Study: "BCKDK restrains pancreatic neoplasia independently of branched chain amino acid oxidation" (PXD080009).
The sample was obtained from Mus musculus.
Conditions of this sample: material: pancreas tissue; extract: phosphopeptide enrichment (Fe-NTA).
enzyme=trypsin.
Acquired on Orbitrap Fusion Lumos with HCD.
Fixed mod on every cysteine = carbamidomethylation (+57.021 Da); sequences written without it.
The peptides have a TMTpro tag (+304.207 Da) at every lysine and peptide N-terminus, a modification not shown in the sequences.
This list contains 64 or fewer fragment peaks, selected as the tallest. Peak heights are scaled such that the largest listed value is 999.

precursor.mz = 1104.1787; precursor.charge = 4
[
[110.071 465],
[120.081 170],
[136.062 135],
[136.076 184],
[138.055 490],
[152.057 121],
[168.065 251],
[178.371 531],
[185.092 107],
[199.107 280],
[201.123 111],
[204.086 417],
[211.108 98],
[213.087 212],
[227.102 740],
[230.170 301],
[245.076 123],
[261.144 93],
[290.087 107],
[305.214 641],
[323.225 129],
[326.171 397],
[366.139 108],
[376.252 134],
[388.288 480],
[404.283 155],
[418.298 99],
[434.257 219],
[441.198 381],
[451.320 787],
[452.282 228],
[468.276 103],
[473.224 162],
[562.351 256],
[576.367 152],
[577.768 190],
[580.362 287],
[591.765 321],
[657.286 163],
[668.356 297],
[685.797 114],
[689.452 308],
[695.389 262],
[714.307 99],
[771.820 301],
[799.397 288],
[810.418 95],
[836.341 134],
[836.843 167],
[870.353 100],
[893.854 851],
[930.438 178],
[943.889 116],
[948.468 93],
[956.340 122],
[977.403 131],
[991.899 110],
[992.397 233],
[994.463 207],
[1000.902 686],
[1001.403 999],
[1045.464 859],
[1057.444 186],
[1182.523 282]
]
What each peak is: 110.071 is Imm-H, 120.081 is Imm-F, 199.107 is internal-PE-CO, 227.102 is internal-PE, 245.076 is internal-DE, 305.214 is cleaved tag, 326.171 is internal-DLP, 441.198 is internal-PEVD, 451.320 is y1, 452.282 is b1, 562.351 is y2-H2O, 580.362 is y2, 591.765 is b7++, 657.286 is b8++, 668.356 is b3, 685.797 is b9++, 695.389 is y3, 714.307 is b10++, 771.820 is b11++, 799.397 is b4, 810.418 is y4, 836.341 is b12++, 836.843 is b12++ iso1, 893.854 is b13++, 930.438 is b5, 991.899 is b15-H2O++, 992.397 is b15-H2O++ iso1, 994.463 is y6-H3PO4, 1000.902 is b15++, 1001.403 is b15++ iso1, 1045.464 is b6, 1057.444 is b16++, 1182.523 is b7
Candidate: FSEMMDHMGGDEDVDLPEVDGADDDS(+79.97)QDS(+79.97)DDEK
P(correct): 99%
Also possible: n/a
Modifications: phosphorylation on S26 and phosphorylation on S29; Intensity explained: 66%; Cleavages seen: 18 of 32; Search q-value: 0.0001; Observed mass: 4412.686 Da; Order not fixed by the main ion series: S2-E3, V14-D15, P17-S29